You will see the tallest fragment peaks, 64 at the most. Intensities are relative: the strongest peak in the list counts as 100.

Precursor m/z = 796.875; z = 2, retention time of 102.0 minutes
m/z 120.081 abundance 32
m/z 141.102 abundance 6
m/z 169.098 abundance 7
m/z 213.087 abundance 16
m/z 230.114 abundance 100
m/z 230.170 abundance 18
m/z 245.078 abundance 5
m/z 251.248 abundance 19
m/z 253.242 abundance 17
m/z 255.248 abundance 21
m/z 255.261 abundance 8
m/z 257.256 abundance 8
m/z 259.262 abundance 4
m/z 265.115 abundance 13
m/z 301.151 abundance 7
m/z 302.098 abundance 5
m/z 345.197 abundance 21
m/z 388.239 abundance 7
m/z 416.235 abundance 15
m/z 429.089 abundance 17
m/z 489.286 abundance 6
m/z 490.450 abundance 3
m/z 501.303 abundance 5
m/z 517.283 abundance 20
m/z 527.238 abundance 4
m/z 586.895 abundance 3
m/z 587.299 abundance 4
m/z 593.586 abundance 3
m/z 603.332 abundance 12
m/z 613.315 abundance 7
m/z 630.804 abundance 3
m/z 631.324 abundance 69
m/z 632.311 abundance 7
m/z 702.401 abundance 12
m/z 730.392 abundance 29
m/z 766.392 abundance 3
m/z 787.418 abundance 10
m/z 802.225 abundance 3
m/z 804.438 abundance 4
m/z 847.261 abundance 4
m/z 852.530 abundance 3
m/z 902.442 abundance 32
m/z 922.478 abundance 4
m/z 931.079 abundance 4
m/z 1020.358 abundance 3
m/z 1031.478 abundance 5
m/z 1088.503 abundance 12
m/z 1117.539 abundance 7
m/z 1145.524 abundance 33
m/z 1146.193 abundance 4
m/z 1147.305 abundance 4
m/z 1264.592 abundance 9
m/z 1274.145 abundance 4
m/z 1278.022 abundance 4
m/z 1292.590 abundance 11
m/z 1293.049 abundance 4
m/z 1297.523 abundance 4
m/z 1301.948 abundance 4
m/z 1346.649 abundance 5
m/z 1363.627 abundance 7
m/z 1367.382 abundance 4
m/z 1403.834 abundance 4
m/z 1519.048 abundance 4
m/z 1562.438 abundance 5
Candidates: {"[TMT6plex]-DATNVGDEGGFAPN": "99%"}
Calculated monoisotopic mass: 1591.7317 Da; Explained intensity: 70%; Bonds covered: 12 of 13; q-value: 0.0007; Neutral mass: 1591.735 Da; Residues the ladder does not order: P13-N14
Assigned peaks: 230.114 y(2) | 301.151 y(3) | 345.197 b(1) | 416.235 b(2) | 517.283 b(3) | 631.324 b(4) | 730.392 b(5) | 787.418 b(6) | 902.442 b(7) | 1031.478 b(8) | 1088.503 b(9) | 1145.524 b(10) | 1292.590 b(11) | 1363.627 b(12) | 213.087 y(2)-NH3 | 613.315 b(4)-H2O | 388.239 a(2) | 489.286 a(3) | 603.332 a(4) | 702.401 a(5) | 1117.539 a(10) | 1264.592 a(11) | 141.102 int(AP-CO) | 169.098 int(AP) | 245.078 int(DE) | 302.098 int(GDE) | 120.081 immonium F | 230.170 whole tag

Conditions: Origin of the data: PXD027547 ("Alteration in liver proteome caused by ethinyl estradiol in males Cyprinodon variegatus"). Derived from Cyprinodon variegatus. Experimental condition: run type: fraction series; material: liver; sex: male; TMT mix: 5 ethinyl estradiol 100 ng/L pools and 5 solvent control (DMSO) pools; time: 7 days exposure. Protein cleavage by trypsin. Spectra from LTQ Orbitrap Elite.